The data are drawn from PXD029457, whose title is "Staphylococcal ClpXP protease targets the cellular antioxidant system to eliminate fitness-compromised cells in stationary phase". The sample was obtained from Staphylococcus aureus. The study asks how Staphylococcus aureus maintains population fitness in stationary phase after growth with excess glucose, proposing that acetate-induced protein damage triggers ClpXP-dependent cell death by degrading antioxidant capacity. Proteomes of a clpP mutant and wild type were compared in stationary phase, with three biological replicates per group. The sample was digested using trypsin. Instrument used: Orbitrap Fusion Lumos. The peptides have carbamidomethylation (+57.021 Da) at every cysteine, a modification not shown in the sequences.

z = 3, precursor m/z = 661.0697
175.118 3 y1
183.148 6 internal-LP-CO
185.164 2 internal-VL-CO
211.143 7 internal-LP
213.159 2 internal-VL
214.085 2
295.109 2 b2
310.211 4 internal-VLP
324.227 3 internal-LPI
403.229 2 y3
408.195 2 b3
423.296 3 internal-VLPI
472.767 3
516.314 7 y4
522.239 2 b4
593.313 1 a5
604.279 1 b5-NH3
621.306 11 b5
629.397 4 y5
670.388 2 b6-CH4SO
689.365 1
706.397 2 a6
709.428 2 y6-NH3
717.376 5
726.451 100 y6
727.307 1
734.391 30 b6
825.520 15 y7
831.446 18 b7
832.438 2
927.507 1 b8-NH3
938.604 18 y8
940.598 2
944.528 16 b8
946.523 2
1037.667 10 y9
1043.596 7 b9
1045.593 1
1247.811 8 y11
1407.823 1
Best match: FM[Oxidation]INVLPIVLVPLIVER
Confidence: almost certain, 99%
Chemical formula: C95H161N21O22S | Calculated monoisotopic mass: 1980.1846 Da | Explained intensity: 93% | Cleavages seen: 14 of 16 | Observed mass: 1980.187 Da | Order taken from the database: F1-M2, V15-E16